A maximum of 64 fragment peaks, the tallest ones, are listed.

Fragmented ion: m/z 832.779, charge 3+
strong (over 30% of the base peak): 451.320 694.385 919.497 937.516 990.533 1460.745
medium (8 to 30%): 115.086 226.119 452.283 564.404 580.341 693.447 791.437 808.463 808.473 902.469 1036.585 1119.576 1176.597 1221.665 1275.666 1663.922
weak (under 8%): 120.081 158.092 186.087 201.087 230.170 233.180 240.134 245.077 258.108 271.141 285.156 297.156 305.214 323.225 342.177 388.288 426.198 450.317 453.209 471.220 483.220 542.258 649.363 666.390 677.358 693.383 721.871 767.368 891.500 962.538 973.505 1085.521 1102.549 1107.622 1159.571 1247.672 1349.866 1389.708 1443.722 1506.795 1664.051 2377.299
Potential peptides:
- [+304.2071]-FQNPQAEGVNAVEDEIK[+304.2071] (confident, 99%)
PTMs: a TMTpro tag on the N-terminus and a TMTpro tag on K17
Formula: C97[13C]14H176N24[15N]4O36
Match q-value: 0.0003
From protein: AP2-associated protein kinase 1 (Aak1, P0C1X8)
Organism: Rattus norvegicus
Precursor neutral mass: 2495.315 Da
Order not shown by the fragments: none
Fragment annotation:
451.320	y(1)+
564.404	y(2)+
693.447	y(3)+
808.473	y(4)+
937.516	y(5)+
1036.585	y(6)+
1107.622	y(7)+
1221.665	y(8)+
1506.795	y(11)+
452.283	b(1)+
580.341	b(2)+
694.385	b(3)+
791.437	b(4)+
919.497	b(5)+
990.533	b(6)+
1119.576	b(7)+
1176.597	b(8)+
1275.666	b(9)+
1389.708	b(10)+
1460.745	b(11)+
677.358	b(3)-NH3+
902.469	b(5)-NH3+
973.505	b(6)-NH3+
1102.549	b(7)-NH3+
1159.571	b(8)-NH3+
1443.722	b(11)-NH3+
666.390	a(3)+
891.500	a(5)+
962.538	a(6)+
1247.672	a(9)+
158.092	internal NA-CO
186.087	internal NA
201.087	internal AE
226.119	internal PQ
245.077	internal ED
258.108	internal AEG
271.141	internal GVN
285.156	internal VNA
297.156	internal PQA
342.177	internal GVNA
426.198	internal PQAE
483.220	internal PQAEG
120.081	imm. F
305.214	intact tag

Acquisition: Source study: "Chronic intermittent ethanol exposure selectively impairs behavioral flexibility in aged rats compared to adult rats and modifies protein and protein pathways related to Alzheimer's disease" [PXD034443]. Organism: Rattus norvegicus. Sample conditions: material: hippocampus; time: aged (70 weeks old at start); tmt mix: ethanol gavage and water gavage rats; fraction: 18. Proteins were cut into peptides with trypsin. These spectra were measured on Q Exactive HF.